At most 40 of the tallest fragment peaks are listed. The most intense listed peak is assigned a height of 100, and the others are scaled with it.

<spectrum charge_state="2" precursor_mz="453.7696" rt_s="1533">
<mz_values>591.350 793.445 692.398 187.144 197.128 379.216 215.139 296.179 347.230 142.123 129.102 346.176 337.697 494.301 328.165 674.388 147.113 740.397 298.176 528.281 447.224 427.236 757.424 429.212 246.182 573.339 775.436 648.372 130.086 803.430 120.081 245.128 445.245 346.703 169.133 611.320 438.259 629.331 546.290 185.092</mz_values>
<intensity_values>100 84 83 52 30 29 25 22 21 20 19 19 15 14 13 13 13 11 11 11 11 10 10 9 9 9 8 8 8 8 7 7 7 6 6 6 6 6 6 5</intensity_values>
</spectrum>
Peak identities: y1 +K 147.113; y2 +V 246.182; y3 +T 347.230; y4 +F 494.301; y5 +P 591.350; y5^2+ 296.179; y6 +T 692.398; y6^2+ 346.703; y7 +T 793.445; b2 +IT 215.139; y1-H2O 129.102; y1-NH3 130.086; y5-H2O 573.339; y6-H2O 674.388; y6-H2O^2+ 337.697; y7-H2O 775.436; b2-H2O 197.128; b3-H2O 298.176; a2 187.144; internal PF 245.128; internal TPF-H2O 328.165; internal TPF 346.176; internal PFTV 445.245; internal TTPF 447.224; imm F 120.081
Suggested sequence: ITTPFTVK [0.99]
Modifications: none
Chemical formula: C43H71N9O12
Intensity explained: 80%
Species: Akkermansia muciniphila
Precursor neutral mass: 905.525 Da

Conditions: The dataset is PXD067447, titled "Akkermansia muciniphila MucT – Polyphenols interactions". The sample was prepared from Akkermansia muciniphila ATCC BAA-835. Sample conditions: strain: MucT (ATCC BAA-835); material: cells; medium: basal medium; treatment: vehicle control; time: 21 h. Protease: trypsin. Run on Orbitrap Exploris 480, fragmented with HCD.